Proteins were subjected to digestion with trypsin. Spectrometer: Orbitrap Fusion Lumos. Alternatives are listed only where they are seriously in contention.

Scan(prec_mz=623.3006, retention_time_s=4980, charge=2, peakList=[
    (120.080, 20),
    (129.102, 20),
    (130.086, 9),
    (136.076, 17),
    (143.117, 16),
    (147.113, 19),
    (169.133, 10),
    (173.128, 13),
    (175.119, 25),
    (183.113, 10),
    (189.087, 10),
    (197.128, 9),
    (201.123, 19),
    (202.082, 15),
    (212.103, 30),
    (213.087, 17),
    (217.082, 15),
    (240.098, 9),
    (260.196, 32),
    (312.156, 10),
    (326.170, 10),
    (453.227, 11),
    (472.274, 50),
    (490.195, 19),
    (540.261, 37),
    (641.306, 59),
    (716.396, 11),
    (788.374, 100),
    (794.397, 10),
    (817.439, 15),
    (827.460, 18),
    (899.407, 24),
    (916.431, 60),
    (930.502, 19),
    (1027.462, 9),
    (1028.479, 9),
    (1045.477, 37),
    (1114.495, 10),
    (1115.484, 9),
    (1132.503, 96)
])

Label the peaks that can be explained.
{"y1 +R": 175.119, "y3 +MF": 453.227, "y4 +S": 540.261, "y5 +T": 641.306, "y6 +F": 788.374, "y7 +Q": 916.431, "y8 +E": 1045.477, "y9 +S": 1132.503, "b2 +IS": 201.123, "y7-NH3": 899.407, "y8-H2O": 1027.462, "y9-H2O": 1114.495, "y9-NH3": 1115.484, "b2-H2O": 183.113, "b3-H2O": 312.156, "a2": 173.128, "int(TS)": 189.087, "int(SE)": 217.082, "imm. F": 120.080}

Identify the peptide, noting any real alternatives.
ISEQFTSMFR, 98%

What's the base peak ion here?
The peak at m/z 788.374 comes from y6, that is, the last 6 residues (FTSMFR), charge 1+.